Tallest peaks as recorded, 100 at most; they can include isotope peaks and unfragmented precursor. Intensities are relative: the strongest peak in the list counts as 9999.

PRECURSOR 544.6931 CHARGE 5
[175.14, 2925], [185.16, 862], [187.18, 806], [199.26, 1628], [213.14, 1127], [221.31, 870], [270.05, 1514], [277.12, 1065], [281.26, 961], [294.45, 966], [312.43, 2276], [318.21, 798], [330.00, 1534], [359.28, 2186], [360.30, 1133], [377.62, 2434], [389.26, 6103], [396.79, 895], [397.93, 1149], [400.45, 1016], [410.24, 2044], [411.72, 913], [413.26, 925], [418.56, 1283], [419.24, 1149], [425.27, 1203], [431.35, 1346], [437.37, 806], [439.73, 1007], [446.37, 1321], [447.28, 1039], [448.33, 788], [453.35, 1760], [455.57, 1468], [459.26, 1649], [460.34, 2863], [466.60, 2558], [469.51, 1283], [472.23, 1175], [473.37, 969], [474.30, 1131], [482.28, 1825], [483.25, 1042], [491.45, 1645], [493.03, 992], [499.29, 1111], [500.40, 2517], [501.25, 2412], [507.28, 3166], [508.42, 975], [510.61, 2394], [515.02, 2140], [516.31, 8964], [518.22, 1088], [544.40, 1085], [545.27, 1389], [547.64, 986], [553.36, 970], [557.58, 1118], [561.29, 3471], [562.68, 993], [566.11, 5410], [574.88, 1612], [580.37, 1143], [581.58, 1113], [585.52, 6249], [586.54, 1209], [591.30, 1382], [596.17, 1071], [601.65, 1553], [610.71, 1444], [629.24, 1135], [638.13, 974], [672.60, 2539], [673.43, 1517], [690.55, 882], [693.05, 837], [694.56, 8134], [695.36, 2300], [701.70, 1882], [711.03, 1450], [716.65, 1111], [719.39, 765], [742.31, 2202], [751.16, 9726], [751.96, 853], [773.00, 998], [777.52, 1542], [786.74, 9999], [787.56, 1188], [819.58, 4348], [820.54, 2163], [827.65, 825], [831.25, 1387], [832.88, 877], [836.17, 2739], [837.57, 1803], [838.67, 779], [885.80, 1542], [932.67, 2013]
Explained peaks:
ion	m/z
y1	175.14
y3	389.26
y4	460.34
y5	561.29
y6	690.55
y7	837.57
b4	472.23
b12 2+	694.56
b13 2+	751.16
b14 2+	786.74
b15 2+	836.17
y7 M+1	838.67
Top candidate: VKEDEDDKTVLDLAVVLFETATLR
Confidence in the match: firm
Could also be: none
Modified residues: none
Calculated monoisotopic mass: 2718.4327 Da
Error: -1.3 ppm
Intensity explained: 26%
Precursor neutral mass: 2718.429 Da
Order not fixed by the main ion series: V1-D4, E5-D12, V16-L17, T22-L23

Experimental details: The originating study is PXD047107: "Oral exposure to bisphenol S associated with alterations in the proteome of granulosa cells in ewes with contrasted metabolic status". Organism(s): Ovis aries. Granulosa cells lysed in SDS buffer; 50 µg protein run on SDS-PAGE, cut into 4 strips, in-gel reduced, alkylated, trypsin digested, C18 cleaned; nanoLC (C18, 90 min gradient) on LTQ Orbitrap Velos Pro, positive DDA top-20 CID. Conditions of this sample: strain: Ile-de-France; material: granulosa cells from preovulatory follicles; fraction: gel band 1. The proteins had been digested by trypsin. Spectrometer: LTQ Orbitrap Velos. Low-resolution MS/MS; allow 0.5 m/z on fragment masses.